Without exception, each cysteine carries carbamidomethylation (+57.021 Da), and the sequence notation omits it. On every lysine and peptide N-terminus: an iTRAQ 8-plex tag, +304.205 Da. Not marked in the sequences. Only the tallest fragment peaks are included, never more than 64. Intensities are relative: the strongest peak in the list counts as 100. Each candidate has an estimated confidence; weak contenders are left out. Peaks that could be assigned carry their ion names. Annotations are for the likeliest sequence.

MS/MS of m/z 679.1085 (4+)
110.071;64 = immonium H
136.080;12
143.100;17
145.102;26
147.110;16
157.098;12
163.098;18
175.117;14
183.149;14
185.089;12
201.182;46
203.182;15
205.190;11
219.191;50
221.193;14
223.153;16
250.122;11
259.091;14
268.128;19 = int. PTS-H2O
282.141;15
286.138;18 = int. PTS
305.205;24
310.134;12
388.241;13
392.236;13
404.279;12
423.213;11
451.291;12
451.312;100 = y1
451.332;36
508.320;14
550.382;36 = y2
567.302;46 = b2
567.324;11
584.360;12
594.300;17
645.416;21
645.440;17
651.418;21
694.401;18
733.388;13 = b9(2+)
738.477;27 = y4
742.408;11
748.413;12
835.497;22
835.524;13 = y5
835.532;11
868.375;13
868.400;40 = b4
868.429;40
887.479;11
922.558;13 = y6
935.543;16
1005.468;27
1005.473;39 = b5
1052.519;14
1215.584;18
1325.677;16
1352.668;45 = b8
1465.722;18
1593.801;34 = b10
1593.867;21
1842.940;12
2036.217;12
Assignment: FDWDHPIHLQPTSPSTVK
Match probability: 0.99
PTMs: only the fixed ones; Molecular formula: C111[13C]14H189N31[15N]2O34; Monoisotopic mass: 2712.4485 Da; Mass error: -16.1 ppm; Share of listed intensity explained: 37%; Cleavages seen: 11 of 17; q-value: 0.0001; Protein match: UDP-glucose 6-dehydrogenase (Ahy_A04g017558, A0A445DBF2); Residues: 391-408; Taxon: Arachis hypogaea; Order not shown by the fragments: F1-D2, W3-D4, P6-H8, P11-T12, S15-T16

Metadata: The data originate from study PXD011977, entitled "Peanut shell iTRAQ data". Species sampled: Arachis hypogaea. The sample was digested using trypsin. Measured on TripleTOF 5600.